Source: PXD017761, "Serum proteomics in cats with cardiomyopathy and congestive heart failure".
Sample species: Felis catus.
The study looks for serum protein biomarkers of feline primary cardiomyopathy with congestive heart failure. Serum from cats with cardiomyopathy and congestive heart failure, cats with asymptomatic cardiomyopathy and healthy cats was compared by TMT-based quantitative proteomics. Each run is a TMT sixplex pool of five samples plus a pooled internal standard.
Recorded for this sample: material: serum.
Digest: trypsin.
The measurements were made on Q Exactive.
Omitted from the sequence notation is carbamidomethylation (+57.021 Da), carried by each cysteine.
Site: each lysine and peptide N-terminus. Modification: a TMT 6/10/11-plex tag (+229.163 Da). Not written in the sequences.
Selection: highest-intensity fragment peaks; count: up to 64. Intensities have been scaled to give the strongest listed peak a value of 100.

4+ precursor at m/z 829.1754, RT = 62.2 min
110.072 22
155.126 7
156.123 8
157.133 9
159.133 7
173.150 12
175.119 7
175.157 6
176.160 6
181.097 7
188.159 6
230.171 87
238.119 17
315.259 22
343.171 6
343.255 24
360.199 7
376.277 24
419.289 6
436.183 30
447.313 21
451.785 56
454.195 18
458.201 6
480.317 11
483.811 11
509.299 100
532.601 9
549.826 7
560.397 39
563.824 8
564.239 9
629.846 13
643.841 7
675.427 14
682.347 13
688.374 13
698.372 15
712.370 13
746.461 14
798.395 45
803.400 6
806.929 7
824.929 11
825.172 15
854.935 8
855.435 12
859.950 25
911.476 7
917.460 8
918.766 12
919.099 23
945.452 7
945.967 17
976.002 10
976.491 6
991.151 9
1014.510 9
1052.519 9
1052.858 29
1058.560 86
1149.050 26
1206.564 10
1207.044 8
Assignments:
y1 +K 376.277
y2 +A 447.313
y3 +L 560.397
y4 +D 675.427
y5 +A 746.461
y6^2 +R 451.785
y7^2 +D 509.299
y10^2 +CAD 682.347
y13^2 +LLE 859.950
y14^2 +D 917.460
y15^2 +G 945.967
y16^2 +H 1014.510
y20^3 945.452
y21^3 +H 991.151
b1 +I 343.255
b2 +H 480.317
b3^2 +K 419.289
b4^2 +E 483.811
b5^2 +C 563.824
b6^2 +C 643.841
b7^2 +H 712.370
b9^2 +GD 798.395
b9^3 532.601
b10^2 +L 854.935
b11^2 +L 911.476
b12^2 +E 976.002
b15^2 +CAD 1149.050
b16^2 +D 1206.564
b19^3 +RAD 918.766
a1 315.259
internal-DRA 343.171
internal-ADDR 458.201
Imm-H 110.072
cleaved tag 230.171
b10^2 13C 855.435
b19^3 13C 919.099
Match: IHKECCHGDLLECADDRADLAK, probability 0.99
Modifications: only the fixed ones; Theoretical neutral mass: 3312.6622 Da; Mass error: +3.1 ppm; Intensity explained: 66%; Backbone bonds with an ion: 19 of 21; Protein match: Albumin (ALB, P49064); Organism: Felis catus; Neutral mass: 3312.672 Da; Residues the ladder does not order: C13-D15